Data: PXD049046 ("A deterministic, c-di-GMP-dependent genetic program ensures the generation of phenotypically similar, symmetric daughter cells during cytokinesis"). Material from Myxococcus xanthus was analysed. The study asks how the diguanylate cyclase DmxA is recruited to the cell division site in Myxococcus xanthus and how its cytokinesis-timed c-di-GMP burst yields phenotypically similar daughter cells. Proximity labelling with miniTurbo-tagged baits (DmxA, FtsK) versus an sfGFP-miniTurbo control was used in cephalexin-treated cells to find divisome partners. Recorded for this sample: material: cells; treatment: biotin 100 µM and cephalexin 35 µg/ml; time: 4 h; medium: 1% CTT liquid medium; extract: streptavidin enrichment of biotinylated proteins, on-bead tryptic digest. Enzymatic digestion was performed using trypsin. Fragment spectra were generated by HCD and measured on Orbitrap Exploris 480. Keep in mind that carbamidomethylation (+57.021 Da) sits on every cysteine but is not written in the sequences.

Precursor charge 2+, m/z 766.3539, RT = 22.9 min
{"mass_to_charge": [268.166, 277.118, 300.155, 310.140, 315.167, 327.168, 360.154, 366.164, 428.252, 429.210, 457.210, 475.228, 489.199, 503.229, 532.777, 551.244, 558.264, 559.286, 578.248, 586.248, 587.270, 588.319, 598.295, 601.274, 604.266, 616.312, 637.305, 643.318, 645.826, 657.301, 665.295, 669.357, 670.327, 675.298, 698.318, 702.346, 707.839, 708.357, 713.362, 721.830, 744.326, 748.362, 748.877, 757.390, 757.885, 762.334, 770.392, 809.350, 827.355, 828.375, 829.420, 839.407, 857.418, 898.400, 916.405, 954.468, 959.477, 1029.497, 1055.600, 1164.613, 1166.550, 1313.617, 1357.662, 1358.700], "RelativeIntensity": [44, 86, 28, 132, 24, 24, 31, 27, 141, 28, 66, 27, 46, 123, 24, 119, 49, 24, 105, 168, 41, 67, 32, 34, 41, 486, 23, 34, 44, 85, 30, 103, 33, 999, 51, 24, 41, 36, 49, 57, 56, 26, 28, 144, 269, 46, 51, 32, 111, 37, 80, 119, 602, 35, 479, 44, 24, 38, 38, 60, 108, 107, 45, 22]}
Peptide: GMKGELPGSPPDFEA 90%
Chemical formula: C67H102N16O23S; Monoisotopic mass: 1530.7024 Da; Precursor error: -6.0 ppm; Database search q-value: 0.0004; Neutral mass: 1530.693 Da; Termini: one end was not made by the enzyme
Annotation:
  268.166 internal LPG
  277.118 internal FE
  300.155 internal GEL
  310.140 internal PPD
  315.167 internal KGE
  360.154 internal PDF
  366.164 y3
  428.252 internal KGEL
  429.210 b9^2
  457.210 internal PPDF
  489.199 internal PDFE
  503.229 b5
  551.244 internal PGSPPD
  578.248 y5
  586.248 internal PPDFE
  588.319 a6
  598.295 b6-H2O
  616.312 b6
  657.301 b13^2
  675.298 y6
  713.362 b7
  721.830 b14^2
  744.326 y7-H2O
  762.334 y7
  770.392 b8
  829.420 a9
  839.407 b9-H2O
  857.418 b9
  898.400 y9-H2O
  916.405 y9
  954.468 b10
  1029.497 y10
  1166.550 b12
  1313.617 b13